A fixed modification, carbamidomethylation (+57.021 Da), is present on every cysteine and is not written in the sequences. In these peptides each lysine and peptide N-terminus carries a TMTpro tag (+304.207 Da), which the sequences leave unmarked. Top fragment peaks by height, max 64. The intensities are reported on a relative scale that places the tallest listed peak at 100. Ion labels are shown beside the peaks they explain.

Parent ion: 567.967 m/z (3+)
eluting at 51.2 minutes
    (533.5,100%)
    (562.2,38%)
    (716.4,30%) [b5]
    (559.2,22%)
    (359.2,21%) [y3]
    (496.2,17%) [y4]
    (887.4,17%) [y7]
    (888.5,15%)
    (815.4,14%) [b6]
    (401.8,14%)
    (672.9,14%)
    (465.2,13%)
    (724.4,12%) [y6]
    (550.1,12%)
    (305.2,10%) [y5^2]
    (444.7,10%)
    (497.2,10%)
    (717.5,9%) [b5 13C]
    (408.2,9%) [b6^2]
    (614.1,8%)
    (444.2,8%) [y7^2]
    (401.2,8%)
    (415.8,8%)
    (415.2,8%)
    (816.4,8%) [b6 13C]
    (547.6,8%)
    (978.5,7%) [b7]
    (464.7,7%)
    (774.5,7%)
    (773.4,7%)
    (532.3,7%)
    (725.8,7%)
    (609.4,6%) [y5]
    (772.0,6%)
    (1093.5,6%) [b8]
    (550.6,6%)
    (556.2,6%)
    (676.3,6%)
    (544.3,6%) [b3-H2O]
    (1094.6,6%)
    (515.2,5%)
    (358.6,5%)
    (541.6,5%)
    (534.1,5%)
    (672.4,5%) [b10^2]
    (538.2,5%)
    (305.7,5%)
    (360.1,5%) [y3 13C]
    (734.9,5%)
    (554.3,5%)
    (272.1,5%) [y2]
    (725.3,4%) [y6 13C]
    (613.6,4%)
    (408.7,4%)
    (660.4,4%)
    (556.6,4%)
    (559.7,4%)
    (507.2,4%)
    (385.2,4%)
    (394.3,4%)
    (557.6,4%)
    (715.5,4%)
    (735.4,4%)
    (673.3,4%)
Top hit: EAGPGVYDIHSPR (prob. 0.99)
PTMs: only the fixed ones; Monoisotopic mass: 1700.8807 Da; Share of listed intensity explained: 31%; Bond coverage: 7 of 12; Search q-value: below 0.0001; Organism: Streptomyces formicae; Stretches of unproven order: E1-G5, P12-R13

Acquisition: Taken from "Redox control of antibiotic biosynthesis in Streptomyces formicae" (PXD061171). This sample is of Streptomyces formicae origin. The study examines how the formicamycin biosynthetic gene cluster in Streptomyces formicae is regulated by its pathway-specific regulators, including the redox-sensitive MarR-family repressor ForJ. Whole-cell proteomics compared wild type with a forJ deletion mutant grown on solid medium, using TMT16plex multiplexing with high-pH reversed-phase fractionation. Sample conditions: material: whole-cell biomass; medium: SFM agar; time: 5 days growth. The protease used was trypsin. Instrument: Orbitrap Eclipse, CID. Fragments were measured at unit resolution, so match them within 0.5 m/z.